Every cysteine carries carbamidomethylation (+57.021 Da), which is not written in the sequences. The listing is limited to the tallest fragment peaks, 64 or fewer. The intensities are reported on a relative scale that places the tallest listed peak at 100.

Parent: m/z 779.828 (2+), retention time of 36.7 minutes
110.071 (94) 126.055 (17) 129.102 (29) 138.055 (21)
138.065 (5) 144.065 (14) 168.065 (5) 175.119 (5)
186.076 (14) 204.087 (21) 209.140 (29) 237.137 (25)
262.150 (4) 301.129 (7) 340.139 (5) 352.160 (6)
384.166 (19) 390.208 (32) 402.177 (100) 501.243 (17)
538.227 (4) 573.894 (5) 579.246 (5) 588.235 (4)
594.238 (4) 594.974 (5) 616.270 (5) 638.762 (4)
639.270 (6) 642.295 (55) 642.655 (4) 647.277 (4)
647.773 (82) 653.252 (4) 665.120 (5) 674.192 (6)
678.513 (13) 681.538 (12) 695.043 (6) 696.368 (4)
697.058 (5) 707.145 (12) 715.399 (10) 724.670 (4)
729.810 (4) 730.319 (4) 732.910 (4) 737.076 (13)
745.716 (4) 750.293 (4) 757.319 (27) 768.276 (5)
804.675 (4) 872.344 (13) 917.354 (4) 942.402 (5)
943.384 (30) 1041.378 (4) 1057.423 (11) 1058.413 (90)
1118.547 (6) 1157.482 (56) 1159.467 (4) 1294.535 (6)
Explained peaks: 175.119 is y1; 262.150 is y2; 390.208 is y3; 642.295 is y5; 757.319 is y6; 872.344 is y7; 943.384 is y8; 1058.413 is y9; 1157.482 is y10; 579.246 is y10++; 1294.535 is y11; 647.773 is y11++; 402.177 is b3; 501.243 is b4; 616.270 is b5; 917.354 is b8; 1041.378 is y9-NH3; 638.762 is y11-H2O++; 384.166 is b3-H2O; 301.129 is int YH; 352.160 is int HVD; 110.071 is imm. H
Interpretation: TYHVDAN[+0.9840]DHDQSR (prob. 0.99)
Modified residues: deamidation on N7; Elemental formula: C63H91N21O26; Matched intensity: 64%; From protein: Semenogelin-1 (SEMG1, P04279); Protein positions: 68-80; Measured neutral mass: 1557.641 Da; Order not shown by the fragments: T1-Y2, H9-D10

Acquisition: Derived from Homo sapiens. Conditions of this sample: material: ejaculated spermatozoa. Method used for fragmentation: HCD.